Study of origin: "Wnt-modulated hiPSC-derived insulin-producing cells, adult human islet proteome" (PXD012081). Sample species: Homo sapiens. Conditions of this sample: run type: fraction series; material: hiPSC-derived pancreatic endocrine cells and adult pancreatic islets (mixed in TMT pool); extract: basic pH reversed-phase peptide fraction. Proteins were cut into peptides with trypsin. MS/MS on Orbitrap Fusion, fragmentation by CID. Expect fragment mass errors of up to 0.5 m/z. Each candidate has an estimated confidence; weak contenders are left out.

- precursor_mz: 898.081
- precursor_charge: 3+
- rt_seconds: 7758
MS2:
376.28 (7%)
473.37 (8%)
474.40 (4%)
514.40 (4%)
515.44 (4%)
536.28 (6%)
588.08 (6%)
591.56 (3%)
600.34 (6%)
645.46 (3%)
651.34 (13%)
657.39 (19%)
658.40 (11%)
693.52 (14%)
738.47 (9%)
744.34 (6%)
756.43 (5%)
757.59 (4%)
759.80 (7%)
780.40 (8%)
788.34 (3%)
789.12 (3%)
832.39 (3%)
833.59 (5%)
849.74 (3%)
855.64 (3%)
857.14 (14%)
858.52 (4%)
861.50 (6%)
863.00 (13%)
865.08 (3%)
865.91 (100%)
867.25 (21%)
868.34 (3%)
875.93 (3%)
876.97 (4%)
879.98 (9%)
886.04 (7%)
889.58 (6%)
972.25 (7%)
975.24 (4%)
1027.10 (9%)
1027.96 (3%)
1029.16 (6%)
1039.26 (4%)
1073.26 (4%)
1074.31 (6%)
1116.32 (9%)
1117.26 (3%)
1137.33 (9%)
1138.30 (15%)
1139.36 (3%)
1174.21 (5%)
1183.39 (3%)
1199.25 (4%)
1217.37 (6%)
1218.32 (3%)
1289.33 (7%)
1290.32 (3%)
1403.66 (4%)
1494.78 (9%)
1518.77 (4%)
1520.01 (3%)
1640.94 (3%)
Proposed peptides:
  [TMT6plex]-GVTEQLDGSTWDFC[Carbamidomethyl]SEDC[Carbamidomethyl]K[TMT6plex], 0.99
PTMs: a TMT 6/10/11-plex tag on the N-terminus, carbamidomethylation on C14, carbamidomethylation on C18 and a TMT 6/10/11-plex tag on K19 | Molecular formula: C108[13C]8H176N26[15N]2O41S2 | Matched intensity: 29% | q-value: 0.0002 | Source protein: Zinc finger MYM-type protein 3 (ZMYM3, Q14202) | Position in protein: 689-707 | Taxon: Homo sapiens
Matched peaks: y2 = 536.28; y3 = 651.34; y9++ = 738.47; b5 = 744.34; b12++ = 759.80; y11++ = 832.39; b6 = 857.14; y5 = 867.25; y5 M+1 = 868.34; b7 = 972.25; y6 = 1027.10; y6 M+1 = 1027.96; b9 = 1116.32; b9 M+1 = 1117.26; y7 = 1174.21; b10 = 1217.37; b10 M+1 = 1218.32; y8 = 1289.33; y8 M+1 = 1290.32; b11 = 1403.66